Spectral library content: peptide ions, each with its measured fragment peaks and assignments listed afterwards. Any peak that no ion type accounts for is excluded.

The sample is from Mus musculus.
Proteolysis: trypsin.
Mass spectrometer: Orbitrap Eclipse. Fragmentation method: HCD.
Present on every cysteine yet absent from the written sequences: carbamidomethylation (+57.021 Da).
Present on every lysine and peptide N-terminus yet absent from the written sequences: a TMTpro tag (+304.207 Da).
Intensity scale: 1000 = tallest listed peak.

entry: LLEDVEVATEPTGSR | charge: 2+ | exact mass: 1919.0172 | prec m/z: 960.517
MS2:
* 1145.580 [1000] [y11]
* 517.273 [959] [y5]
* 418.299 [644] [b1]
* 775.453 [631] [b4]
* 1502.734 [600] [y14]
* 1003.563 [426] [b6]
* 1389.651 [411] [y13]
* 1260.607 [409] [y12]
* 917.469 [365] [y9]
* 500.247 [246] [y5-17]
* 1046.513 [241] [y10]
* 390.304 [239] [a1]
* 305.215 [213] [tag ion]
* 818.400 [206] [y8]
* 531.383 [171] [b2]
* 175.119 [170] [y1]
* 874.521 [158] [b5]
* 1102.629 [156] [b7]
* 1173.667 [150] [b8]
* 747.364 [118] [y7]
* 660.426 [105] [b3]
* 1403.759 [92] [b10]
* 951.510 [79] [parent-18(2+)]
* 1256.708 [78] [b9-18]
Estimated probability: 0.99

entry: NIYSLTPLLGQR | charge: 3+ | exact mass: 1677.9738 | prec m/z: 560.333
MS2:
* 683.421 [1000] [y6]
* 532.342 [587] [b2]
* 764.427 [386] [b4-18]
* 782.438 [359] [b4]
* 419.258 [307] [b1]
* 136.076 [281] [imm(Y)]
* 695.406 [210] [b3]
* 473.284 [205] [y4]
* 784.469 [197] [y7]
* 984.584 [150] [y9]
* 586.368 [145] [y5]
* 504.347 [121] [a2]
* 342.214 [110] [y6(2+)]
* 360.199 [102] [y3]
* 895.522 [95] [b5]
* 183.149 [83] [int(PL-28)]
* 211.144 [75] [int(PL)]
* 305.215 [65] [tag ion]
* 175.119 [64] [y1]
* 897.553 [62] [y8]
* 666.395 [59] [y6-17]
* 877.511 [55] [b5-18]
* 966.574 [41] [y9-18]
* 667.411 [39] [a3]
* 754.443 [35] [a4]
Estimated probability: 0.99

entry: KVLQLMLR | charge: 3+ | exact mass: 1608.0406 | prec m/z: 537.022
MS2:
* 595.910 [1000] [b5(2+)]
* 539.368 [894] [b4(2+)]
* 175.119 [594] [y1]
* 661.430 [562] [b6(2+)]
* 872.539 [388] [y7]
* 475.339 [376] [b3(2+)]
* 773.471 [276] [y6]
* 418.796 [241] [b2(2+)]
* 369.262 [186] [b1(2+)]
* 660.387 [153] [y5]
* 271.176 [126] [y2-17]
Estimated probability: 0.99

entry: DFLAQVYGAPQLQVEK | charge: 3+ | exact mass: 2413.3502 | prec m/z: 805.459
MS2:
* 879.489 [1000] [b5]
* 680.394 [862] [b3]
* 751.431 [652] [b4]
* 580.363 [579] [y2]
* 226.119 [556] [int(PQ)]
* 451.320 [549] [y1]
* 567.310 [388] [b2]
* 679.431 [355] [y3]
* 978.559 [259] [b6]
* 420.242 [238] [b1]
* 807.490 [189] [y4]
* 339.203 [175] [int(PQL)]
* 1198.639 [160] [b8]
* 136.076 [155] [imm(Y)]
* 920.572 [148] [y5]
* 305.215 [129] [tag ion]
* 1269.681 [127] [b9]
* 652.398 [119] [a3]
* 467.261 [96] [int(PQLQ)]
* 242.150 [93] [int(QL)]
* 120.081 [77] [imm(F)]
* 200.103 [74] [int(AQ)]
Estimated probability: 0.99

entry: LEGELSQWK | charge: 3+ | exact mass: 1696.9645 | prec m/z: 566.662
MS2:
* 733.406 [1000] [b4]
* 451.320 [666] [y1]
* 637.400 [518] [y2]
* 846.489 [214] [b5]
* 159.092 [207] [imm(W)]
* 604.363 [179] [b3]
* 547.341 [175] [b2]
* 418.299 [149] [b1]
* 705.411 [140] [a4]
* 748.432 [123] [y3-17]
* 915.511 [120] [b6-18]
* 933.521 [100] [b6]
* 310.690 [90] [y2-17(2+)]
* 305.215 [75] [tag ion]
* 1061.579 [73] [b7]
* 216.098 [59] [int(SQ)]
* 852.490 [55] [y4]
* 765.458 [47] [y3]
* 1043.570 [46] [b7-18]
* 818.495 [44] [a5]
* 187.071 [40] [int(EG)]
* 390.304 [34] [a1]
* 835.462 [34] [y4-17]
* 183.113 [26] [int(LS-18)]
* 201.123 [21] [int(LS)]
* 715.395 [19] [b4-18]
Estimated probability: 0.99

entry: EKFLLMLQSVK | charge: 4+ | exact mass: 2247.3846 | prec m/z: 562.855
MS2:
* 620.402 [1000] [b5(2+)]
* 451.320 [802] [y1]
* 507.318 [492] [b3(2+)]
* 685.922 [468] [b6(2+)]
* 637.421 [429] [y3]
* 433.783 [250] [b2(2+)]
* 550.389 [231] [y2]
* 120.081 [213] [imm(F)]
* 434.256 [123] [b1]
* 305.215 [115] [tag ion]
* 619.407 [94] [y3-18]
Estimated probability: 0.99